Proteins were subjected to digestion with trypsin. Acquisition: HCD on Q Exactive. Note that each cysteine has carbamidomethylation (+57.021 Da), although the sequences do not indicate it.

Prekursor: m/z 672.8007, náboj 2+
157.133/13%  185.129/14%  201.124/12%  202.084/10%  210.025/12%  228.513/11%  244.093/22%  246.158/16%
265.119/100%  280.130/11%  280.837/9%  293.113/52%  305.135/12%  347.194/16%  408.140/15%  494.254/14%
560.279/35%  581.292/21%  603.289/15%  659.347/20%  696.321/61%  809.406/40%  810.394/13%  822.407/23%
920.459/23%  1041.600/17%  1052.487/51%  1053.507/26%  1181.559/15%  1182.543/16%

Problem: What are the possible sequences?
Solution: YEDQIDSFAEK
ID confidence: 0.99
Could also be: none close

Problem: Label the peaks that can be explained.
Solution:
  244.093 int(DQ)
  265.119 a2
  293.113 b2
  347.194 y3
  408.140 b3
  494.254 y4
  581.292 y5
  696.321 y6
  809.406 y7
  1052.487 y9

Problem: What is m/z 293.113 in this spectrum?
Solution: The identity of the m/z 293.113 peak is b2: the first 2 residues (YE), charge 1+.

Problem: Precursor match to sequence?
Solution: The m/z calculates to 672.8013, so the error is -1.0 ppm.

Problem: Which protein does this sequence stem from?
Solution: Reticulon-like protein (LOC104240415, A0A1U7XRM1, Nicotiana sylvestris), residues 227 to 237 (not unique: other genes encoding it, 1).